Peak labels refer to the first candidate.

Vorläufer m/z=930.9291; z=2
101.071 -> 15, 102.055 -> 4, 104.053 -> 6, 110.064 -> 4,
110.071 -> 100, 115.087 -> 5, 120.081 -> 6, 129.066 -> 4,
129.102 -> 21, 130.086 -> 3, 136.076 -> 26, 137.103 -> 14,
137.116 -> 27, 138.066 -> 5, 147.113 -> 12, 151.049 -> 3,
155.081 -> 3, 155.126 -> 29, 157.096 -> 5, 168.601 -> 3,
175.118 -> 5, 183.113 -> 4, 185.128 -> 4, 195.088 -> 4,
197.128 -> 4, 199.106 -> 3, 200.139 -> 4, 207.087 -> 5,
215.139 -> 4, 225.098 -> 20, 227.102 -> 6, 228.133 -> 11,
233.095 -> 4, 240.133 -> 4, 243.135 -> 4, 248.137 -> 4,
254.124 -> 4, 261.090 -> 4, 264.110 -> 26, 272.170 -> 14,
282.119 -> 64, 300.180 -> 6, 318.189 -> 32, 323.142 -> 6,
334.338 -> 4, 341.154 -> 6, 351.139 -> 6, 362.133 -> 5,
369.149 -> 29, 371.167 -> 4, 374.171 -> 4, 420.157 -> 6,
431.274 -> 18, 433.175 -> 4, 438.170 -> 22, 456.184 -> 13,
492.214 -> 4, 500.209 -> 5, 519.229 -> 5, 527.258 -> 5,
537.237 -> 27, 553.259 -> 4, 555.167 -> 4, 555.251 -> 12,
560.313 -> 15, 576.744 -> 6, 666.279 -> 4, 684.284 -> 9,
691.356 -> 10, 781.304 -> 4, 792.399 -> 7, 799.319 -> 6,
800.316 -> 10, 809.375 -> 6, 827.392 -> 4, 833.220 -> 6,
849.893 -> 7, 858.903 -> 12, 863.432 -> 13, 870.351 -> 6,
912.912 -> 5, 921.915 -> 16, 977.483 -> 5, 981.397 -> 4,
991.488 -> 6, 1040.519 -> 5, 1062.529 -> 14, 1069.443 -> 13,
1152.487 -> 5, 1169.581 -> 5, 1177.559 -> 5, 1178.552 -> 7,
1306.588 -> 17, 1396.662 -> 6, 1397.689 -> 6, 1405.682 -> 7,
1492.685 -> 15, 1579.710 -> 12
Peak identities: y1 +K[+8.0142] at 155.13, y2 +Y at 318.19, y3 +L at 431.27, y4 +E at 560.31, y5 +M at 691.36, y6 +T at 792.40, y7 +A at 863.43, y8 +Q at 991.49, y9 +A at 1062.53, y10 +D at 1177.56, y11 +E at 1306.59, y12 +V at 1405.68, y13 +S at 1492.69, y14 +S at 1579.71, y15²⁺ +H at 858.90, b3 +SGH at 282.12, b4 +S at 369.15, b5 +S at 456.18, b6 +V at 555.25, b7 +E at 684.28, b8 +D at 799.32, b9 +A at 870.35, b11 +QA at 1069.44, y1-H2O at 137.12, y2-H2O at 300.18, y15-H2O²⁺ at 849.89, b3-H2O at 264.11, b4-H2O at 351.14, b5-H2O at 438.17, b6-H2O at 537.24, b7-H2O at 666.28, b8-H2O at 781.30, b10-NH3 at 981.40, b12-H2O at 1152.49, b12-H2O²⁺ at 576.74, a3 at 254.12, a4 at 341.15, prec-H2O²⁺ at 921.92, internal GH at 195.09, internal HS-H2O at 207.09, internal HS at 225.10, internal TM at 233.10, internal ME at 261.09, internal MEL at 374.17, internal ATME at 433.18, immonium Q at 101.07, immonium E at 102.06, immonium M at 104.05, immonium H at 110.07, immonium Y at 136.08
Interpretation: SGHSSVEDAQATMELYK[+8.0142] [0.99]
Calculated mass: 1859.8451 Da
Precursor error: -0.8 ppm
Intensity explained: 73%
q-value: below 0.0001
From protein: Interferon-stimulated 20 kDa exonuclease-like 2 (ISG20L2, Q9H9L3)
Precursor neutral mass: 1859.844 Da
Order not fixed by the main ion series: S1-G2

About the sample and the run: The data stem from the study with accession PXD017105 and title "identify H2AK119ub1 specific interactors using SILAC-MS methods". Sampled organism(s): Homo sapiens. Sample details: strain: HEK293T; material: nuclear extract pull-down; extract: mononucleosome pull-down, in-gel digest; bait: H2AK119ub1 mononucleosome and unmodified H2A mononucleosome mixed. enzyme=trypsin. Spectra were acquired by HCD fragmentation; the instrument was Q Exactive.